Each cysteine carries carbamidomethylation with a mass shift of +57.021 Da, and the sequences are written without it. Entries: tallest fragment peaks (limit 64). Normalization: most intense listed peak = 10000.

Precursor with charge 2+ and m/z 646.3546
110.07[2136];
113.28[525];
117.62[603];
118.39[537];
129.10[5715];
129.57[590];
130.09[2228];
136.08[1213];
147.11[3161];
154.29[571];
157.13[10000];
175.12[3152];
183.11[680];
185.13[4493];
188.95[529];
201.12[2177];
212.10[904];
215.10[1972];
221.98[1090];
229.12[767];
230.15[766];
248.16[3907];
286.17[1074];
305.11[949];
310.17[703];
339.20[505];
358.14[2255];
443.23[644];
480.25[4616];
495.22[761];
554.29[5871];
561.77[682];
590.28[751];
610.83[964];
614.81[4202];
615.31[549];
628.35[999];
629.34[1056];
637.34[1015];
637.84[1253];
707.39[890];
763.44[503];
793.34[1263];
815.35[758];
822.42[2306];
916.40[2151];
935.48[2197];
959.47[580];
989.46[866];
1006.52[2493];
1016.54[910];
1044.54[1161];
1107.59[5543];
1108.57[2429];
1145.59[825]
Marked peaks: y1-H2O+ = 129.10; y1-NH3+ = 130.09; imm(Y) = 136.08; y1+ = 147.11; a2+ = 157.13; VT-H2O internal = 183.11; b2+ = 185.13; VT internal = 201.12; y2-H2O+ = 230.15; y2+ = 248.16; b3+ = 286.17; b4-H2O+ = 339.20; y10++ = 554.29; y11++ = 610.83; precursor-H2O++ = 637.34; precursor-NH3++ = 637.84; y6+ = 763.44; y8+ = 935.48; y9+ = 1006.52; b10+ = 1044.54; y10+ = 1107.59; b11+ = 1145.59
Putative IDs:
#1 AITAGDRPYVTK - confident
Mods: none; Molecular formula: C57H94N16O18; Monoisotopic mass: 1290.6932 Da; Cleavages seen: 7 of 11; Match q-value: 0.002; Organism: Psylliodes chrysocephalus; Neutral mass: 1290.695 Da; Order not fixed by the main ion series: G5-D6, R7-V10

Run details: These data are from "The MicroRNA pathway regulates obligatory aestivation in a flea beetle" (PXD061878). Material from Psylliodes chrysocephalus was analysed. Sample conditions: material: whole body, adult females (pool of 4). enzyme=trypsin. Instrument and fragmentation method: Q Exactive, HCD.